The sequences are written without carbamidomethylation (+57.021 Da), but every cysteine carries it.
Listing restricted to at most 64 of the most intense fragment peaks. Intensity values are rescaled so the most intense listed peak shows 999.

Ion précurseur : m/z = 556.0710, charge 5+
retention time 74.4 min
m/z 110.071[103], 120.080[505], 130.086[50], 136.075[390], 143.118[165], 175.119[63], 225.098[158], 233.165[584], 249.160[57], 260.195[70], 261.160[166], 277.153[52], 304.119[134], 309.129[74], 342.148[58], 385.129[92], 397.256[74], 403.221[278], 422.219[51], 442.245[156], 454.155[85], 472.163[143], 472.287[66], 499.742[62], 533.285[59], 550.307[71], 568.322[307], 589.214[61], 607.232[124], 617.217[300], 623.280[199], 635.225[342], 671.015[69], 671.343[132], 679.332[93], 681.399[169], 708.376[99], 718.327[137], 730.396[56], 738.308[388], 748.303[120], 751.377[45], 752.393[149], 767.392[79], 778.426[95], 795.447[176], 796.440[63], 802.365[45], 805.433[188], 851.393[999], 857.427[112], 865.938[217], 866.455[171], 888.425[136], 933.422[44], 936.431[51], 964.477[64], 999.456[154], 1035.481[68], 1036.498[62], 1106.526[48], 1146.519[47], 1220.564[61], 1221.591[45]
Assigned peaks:
110.071,H immonium
120.080,F immonium
130.086,y1-NH3
136.075,Y immonium
225.098,b2
260.195,y2
309.129,int(GNH)
385.129,b3
397.256,y3
454.155,b4-H2O
472.163,b4
568.322,y5
607.232,a5
617.217,b5-H2O
635.225,b5
681.399,y6
748.303,b6
778.426,y7-NH3
795.447,y7
857.427,y15-NH3^2
865.938,y15^2
Peptide: SHCSYLQGLYDRPADFANLGNHLK (90%)
Chemical formula: C122H182N36O37S | Calculated monoisotopic mass: 2775.3187 Da | Explained intensity: 39% | Cleavages seen: 11 of 23 | Measured neutral mass: 2775.319 Da | Order taken from the database: S1-H2, Q7-L9, Y10-A17, G20-N21, L23-K24

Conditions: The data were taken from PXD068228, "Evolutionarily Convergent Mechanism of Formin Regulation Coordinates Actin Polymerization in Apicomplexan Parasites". Organism of origin: Toxoplasma gondii ME49. Recorded for this sample: strain: ME49; extract: in-gel tryptic digest. Proteins were digested with trypsin. Instrument used: Orbitrap Eclipse.